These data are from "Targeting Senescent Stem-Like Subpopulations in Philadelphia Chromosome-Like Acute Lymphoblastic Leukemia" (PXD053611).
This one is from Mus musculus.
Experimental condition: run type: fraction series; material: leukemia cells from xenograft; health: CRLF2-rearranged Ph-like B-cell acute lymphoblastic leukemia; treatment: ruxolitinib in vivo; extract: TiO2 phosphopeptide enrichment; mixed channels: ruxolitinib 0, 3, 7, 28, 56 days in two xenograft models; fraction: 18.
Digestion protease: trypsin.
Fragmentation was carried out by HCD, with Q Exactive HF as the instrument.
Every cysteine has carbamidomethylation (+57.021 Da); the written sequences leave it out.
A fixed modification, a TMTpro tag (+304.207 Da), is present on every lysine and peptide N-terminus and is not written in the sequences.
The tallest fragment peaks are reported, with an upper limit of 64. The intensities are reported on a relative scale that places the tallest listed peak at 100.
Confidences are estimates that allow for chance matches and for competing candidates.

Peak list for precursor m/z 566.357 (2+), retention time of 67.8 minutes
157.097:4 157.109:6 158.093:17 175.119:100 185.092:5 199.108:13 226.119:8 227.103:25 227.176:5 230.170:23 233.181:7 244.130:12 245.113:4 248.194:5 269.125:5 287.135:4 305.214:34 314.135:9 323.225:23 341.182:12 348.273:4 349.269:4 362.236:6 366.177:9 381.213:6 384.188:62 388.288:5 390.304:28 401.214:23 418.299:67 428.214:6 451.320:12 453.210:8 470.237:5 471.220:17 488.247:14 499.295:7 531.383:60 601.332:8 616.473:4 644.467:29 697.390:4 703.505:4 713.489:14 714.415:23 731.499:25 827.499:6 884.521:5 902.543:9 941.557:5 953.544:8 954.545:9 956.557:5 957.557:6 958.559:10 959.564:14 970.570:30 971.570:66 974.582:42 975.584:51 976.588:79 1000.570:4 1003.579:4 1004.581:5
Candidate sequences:
  ILLSPER - moderate
  LLLSPER - very weak
Observed mass: 1130.699 Da
Matched peaks under the best match: 175.119: y1 | 401.214: y3 | 488.247: y4 | 601.332: y5 | 714.415: y6 | 418.299: b1 | 531.383: b2 | 644.467: b3 | 731.499: b4 | 157.109: y1-H2O | 158.093: y1-NH3 | 287.135: y2-NH3 | 384.188: y3-NH3 | 470.237: y4-H2O | 471.220: y4-NH3 | 697.390: y6-NH3 | 713.489: b4-H2O | 390.304: a1 | 616.473: a3 | 703.505: a4 | 157.097: internal-SP-CO | 185.092: internal-SP | 199.108: internal-PE-CO | 227.103: internal-PE | 227.176: internal-LL | 314.135: internal-SPE | 305.214: cleaved tag